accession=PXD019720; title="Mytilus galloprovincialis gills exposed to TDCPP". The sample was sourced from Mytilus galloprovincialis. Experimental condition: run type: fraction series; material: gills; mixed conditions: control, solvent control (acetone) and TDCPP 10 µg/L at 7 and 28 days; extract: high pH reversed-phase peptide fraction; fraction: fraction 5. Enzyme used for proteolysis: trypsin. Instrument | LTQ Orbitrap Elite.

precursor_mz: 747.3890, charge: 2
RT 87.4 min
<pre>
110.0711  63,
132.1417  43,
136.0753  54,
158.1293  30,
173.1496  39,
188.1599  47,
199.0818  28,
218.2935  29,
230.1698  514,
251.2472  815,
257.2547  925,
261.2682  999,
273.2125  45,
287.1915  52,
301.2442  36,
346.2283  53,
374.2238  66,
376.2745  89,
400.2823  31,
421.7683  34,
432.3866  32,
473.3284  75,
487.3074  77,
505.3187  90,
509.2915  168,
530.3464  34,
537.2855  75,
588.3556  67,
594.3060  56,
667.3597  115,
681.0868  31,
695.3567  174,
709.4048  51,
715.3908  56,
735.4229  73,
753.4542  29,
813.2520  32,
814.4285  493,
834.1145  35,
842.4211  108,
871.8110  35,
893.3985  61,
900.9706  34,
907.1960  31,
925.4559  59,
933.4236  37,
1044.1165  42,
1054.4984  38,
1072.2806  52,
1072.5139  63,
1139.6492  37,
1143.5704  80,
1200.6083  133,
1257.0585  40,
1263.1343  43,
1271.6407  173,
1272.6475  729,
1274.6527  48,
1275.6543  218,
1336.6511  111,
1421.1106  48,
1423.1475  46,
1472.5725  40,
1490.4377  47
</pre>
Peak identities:
y1 +K[TMT6plex]: 376.2745
y2 +E: 505.3187
b1 +[TMT6plex]-G: 287.1915
b2 +S: 374.2238
b3 +Y: 537.2855
b4 +G: 594.3060
b5 +T: 695.3567
b6 +F: 842.4211
y2-H2O: 487.3074
y3-CH4SO: 588.3556
y4-CH4SO: 735.4229
b7-CH4SO: 925.4559
b8-CH4SO: 1054.4984
a2: 346.2283
a3: 509.2915
a5: 667.3597
a6: 814.4285
parent-CH4SO++: 715.3908
Y immonium: 136.0753
whole tag: 230.1698
Possible identities:
* [TMT6plex]-GSYGTFM[Oxidation]EK[TMT6plex]	high, 90%
Modifications: a TMT 6/10/11-plex tag on the N-terminus, oxidation on M7 and a TMT 6/10/11-plex tag on K9; Monoisotopic mass: 1492.7638 Da; Share of listed intensity explained: 31%; Cleavages seen: 8 of 8; Protein's organism: Mytilus galloprovincialis